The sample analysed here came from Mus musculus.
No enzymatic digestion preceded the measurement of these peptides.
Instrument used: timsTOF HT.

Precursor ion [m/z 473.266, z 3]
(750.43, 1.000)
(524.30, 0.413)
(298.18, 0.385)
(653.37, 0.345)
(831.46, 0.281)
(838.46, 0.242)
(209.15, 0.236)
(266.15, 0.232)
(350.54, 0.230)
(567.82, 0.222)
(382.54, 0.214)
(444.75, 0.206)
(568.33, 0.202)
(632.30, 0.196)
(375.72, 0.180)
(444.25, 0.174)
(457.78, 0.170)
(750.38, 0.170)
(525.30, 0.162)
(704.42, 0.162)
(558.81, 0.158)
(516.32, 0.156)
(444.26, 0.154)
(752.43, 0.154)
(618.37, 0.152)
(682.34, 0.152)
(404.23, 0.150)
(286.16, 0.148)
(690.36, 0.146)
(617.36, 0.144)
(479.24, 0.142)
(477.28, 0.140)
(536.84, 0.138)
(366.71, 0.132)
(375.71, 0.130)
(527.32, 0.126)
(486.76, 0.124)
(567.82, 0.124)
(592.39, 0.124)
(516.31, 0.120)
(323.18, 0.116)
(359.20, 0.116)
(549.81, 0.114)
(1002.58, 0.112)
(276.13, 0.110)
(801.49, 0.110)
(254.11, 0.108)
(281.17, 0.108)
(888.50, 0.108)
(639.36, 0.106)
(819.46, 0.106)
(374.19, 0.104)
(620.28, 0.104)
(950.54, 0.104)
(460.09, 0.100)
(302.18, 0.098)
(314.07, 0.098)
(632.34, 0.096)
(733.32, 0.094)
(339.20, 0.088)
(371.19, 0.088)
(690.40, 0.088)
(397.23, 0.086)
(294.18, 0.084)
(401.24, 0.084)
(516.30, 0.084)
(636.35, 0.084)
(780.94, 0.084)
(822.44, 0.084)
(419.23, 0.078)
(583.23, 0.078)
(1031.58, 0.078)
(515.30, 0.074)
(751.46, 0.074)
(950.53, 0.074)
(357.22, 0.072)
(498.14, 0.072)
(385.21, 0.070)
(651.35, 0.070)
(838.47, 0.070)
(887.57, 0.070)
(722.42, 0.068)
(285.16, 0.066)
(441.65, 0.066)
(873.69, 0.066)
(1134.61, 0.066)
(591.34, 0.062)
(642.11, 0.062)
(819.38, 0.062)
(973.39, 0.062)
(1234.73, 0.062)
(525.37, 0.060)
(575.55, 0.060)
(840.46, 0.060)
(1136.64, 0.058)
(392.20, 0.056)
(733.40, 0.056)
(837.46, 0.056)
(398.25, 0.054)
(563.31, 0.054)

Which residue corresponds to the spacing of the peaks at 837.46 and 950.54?
The residue mass of leucine or isoleucine (L/I) is 113.08, which matches the gap of 113.08.

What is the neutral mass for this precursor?
1416.776 Da, which is the difference m/z − 1.00728 multiplied by 3.

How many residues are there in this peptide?
The peptide is 13 residues long.

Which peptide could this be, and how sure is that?
SPVSPLSPHRLLD [0.99]

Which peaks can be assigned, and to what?
516.31: y4; 653.37: y5; 750.43: y6; 375.71: y6^2; 837.46: y7; 419.23: y7^2; 950.54: y8; 524.30: y9^2; 1134.61: y10; 567.82: y10^2; 617.36: y11^2; 444.26: y12^3; 371.19: b4; 636.35: y5-NH3; 733.40: y6-NH3; 366.71: y6-H2O^2; 819.46: y7-H2O; 515.30: y9-H2O^2; 558.81: y10-H2O^2; 266.15: b3-H2O; 563.31: b6-H2O